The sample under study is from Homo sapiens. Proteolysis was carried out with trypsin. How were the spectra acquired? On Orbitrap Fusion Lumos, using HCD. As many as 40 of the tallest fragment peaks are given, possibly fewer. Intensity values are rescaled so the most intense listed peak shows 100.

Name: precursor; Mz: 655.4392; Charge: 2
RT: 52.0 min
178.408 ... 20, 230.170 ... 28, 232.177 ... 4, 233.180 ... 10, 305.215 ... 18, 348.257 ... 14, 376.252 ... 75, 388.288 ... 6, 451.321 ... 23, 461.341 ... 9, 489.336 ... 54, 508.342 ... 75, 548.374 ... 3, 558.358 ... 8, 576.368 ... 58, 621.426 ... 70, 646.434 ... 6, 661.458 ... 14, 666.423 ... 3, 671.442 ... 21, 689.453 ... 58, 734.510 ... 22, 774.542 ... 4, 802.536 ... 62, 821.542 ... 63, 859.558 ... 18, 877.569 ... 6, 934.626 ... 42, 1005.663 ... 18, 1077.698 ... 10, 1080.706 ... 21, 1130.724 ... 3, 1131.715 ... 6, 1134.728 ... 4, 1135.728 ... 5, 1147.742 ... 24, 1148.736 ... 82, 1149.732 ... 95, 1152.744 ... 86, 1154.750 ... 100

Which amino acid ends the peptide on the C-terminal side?
Lysine (K).

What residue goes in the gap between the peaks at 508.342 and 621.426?
The gap is 113.084, which matches leucine or isoleucine (L/I), residue mass 113.084.

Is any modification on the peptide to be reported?
Yes, specifically a TMTpro tag on the N-terminus and a TMTpro tag on K7.

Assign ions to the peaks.
305.215 -> cleaved tag, 348.257 -> a1, 376.252 -> b1, 451.321 -> y1, 461.341 -> a2, 489.336 -> b2, 508.342 -> y2, 548.374 -> a3, 558.358 -> b3-H2O, 576.368 -> b3, 621.426 -> y3, 646.434 -> precursor-H2O 2+, 661.458 -> a4, 671.442 -> b4-H2O, 689.453 -> b4, 734.510 -> y4, 774.542 -> a5, 802.536 -> b5, 821.542 -> y5, 859.558 -> b6, 934.626 -> y6

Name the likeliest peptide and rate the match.
[TMTpro]-AISILGK[TMTpro] [very strong, 99%]

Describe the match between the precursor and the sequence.
The theoretical m/z is 655.4386, which gives an error of +0.9 ppm.

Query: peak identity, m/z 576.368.
m/z 576.368 is due to b3, that is, the first 3 residues (AIS), charge 1+.

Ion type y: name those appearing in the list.
y1, y2, y3, y4, y5 and y6.